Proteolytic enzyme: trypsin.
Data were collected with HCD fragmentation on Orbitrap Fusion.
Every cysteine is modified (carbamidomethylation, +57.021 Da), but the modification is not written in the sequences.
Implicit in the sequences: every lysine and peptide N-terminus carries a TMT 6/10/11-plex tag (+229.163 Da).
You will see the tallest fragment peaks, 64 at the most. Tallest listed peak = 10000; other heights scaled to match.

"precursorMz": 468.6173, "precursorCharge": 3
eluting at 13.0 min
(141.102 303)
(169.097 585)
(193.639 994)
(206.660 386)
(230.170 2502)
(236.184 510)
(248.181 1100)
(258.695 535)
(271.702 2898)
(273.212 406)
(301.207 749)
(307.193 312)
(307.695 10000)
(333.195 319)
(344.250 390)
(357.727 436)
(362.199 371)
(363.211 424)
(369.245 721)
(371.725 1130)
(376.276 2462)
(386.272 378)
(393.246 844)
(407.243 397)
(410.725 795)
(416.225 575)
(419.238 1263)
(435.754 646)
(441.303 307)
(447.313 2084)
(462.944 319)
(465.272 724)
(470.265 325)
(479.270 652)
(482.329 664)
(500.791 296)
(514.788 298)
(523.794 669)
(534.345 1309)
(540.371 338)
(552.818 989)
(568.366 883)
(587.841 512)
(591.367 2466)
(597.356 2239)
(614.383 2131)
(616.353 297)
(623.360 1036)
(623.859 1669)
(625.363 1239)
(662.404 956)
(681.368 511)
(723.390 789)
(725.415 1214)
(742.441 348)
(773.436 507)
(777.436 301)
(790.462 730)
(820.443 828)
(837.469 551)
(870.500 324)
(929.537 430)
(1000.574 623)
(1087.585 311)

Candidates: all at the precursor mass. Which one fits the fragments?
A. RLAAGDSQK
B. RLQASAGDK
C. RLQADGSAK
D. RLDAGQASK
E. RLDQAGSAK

E fits best.

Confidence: 0.99
Fragment matches:
307.70 b3++
230.17 intact tag
591.37 y4
376.28 y1
597.36 b3-NH3
614.38 b3
447.31 y2
534.35 y3
725.42 b4-NH3
371.73 b4++
193.64 b1++
662.40 y5
790.46 y6
482.33 b2-NH3
479.27 b7++
435.75 b6++
773.44 y6-NH3
363.21 b4-NH3++
407.24 b5++
386.27 b1
742.44 b4
470.27 b7-H2O++
870.50 b6
462.94 precursor-NH3+++
514.79 b8++
500.79 y8-H2O++